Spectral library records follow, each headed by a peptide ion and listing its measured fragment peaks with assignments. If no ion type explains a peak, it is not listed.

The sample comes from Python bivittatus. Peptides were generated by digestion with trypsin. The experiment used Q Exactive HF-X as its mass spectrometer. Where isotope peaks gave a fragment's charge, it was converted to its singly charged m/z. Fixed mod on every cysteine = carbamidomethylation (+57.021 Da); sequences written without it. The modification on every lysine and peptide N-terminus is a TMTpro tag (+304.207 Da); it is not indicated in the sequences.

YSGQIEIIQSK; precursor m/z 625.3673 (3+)
1095.600 / 1276 b_7
1067.609 / 234 a_7
982.517 / 6582 b_6
954.522 / 431 a_6
892.579 / 330 y_5
853.474 / 2678 b_5
825.480 / 261 a_5
779.496 / 1392 y_4
740.390 / 10000 b_4
712.395 / 701 a_4
666.411 / 2751 y_3
649.383 / 1487 y_3-NH3
648.400 / 1349 y_3-H2O
612.331 / 1160 b_3
594.321 / 427 b_3-H2O
555.310 / 912 b_2
538.352 / 4922 y_2
537.300 / 152 b_2-H2O
520.342 / 178 y_2-H2O
468.278 / 1141 b_1
451.320 / 3169 y_1
305.214 / 925 whole tag
273.119 / 182 internal SGQ
243.134 / 1009 internal IE
242.150 / 482 internal QI
225.123 / 217 internal IE-H2O
215.139 / 429 internal IE-CO
186.087 / 313 internal GQ
136.076 / 561 Y immonium
Certainty: near certain